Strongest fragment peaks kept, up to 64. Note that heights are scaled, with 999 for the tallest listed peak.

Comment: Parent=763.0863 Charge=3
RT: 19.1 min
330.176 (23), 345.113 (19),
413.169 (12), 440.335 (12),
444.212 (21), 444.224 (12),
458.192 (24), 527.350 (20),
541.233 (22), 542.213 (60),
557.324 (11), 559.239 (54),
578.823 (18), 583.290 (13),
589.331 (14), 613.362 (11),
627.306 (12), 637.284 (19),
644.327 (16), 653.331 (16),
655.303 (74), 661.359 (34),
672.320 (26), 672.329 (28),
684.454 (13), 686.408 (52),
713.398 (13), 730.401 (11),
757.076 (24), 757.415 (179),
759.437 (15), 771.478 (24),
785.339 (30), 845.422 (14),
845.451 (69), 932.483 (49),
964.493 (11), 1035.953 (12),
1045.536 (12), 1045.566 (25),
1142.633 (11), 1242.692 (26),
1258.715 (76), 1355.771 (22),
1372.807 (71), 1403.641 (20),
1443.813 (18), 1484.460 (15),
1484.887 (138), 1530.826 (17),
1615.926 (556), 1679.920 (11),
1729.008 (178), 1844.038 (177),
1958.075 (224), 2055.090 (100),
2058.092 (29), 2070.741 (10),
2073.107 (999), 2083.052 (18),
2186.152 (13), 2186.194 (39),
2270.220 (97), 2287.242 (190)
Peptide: TLDNDIMLIK[+57.0215]LSSP[+15.9949]VTLNAR, probability 40% or something else, probability 60%
Measured neutral mass: 2286.237 Da
Peaks accounted for: 444.212 (b4); 458.192 (internal LDND); 541.233 (b5-H2O); 542.213 (b5-NH3); 559.239 (b5); 644.327 (a6); 672.320 (b6); 686.408 (y12^2); 757.076 (precursor-H2O^3); 757.415 (precursor-NH3^3); 1258.715 (y11); 1484.887 (y13); 1615.926 (y14); 1729.008 (y15); 1844.038 (y16); 1958.075 (y17); 2055.090 (y18-H2O); 2073.107 (y18); 2186.194 (y19); 2287.242 (precursor)

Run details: Sample source (organism): Mus musculus. Sample details: material: zona pellucida from MII oocytes. Proteins were subjected to digestion with trypsin.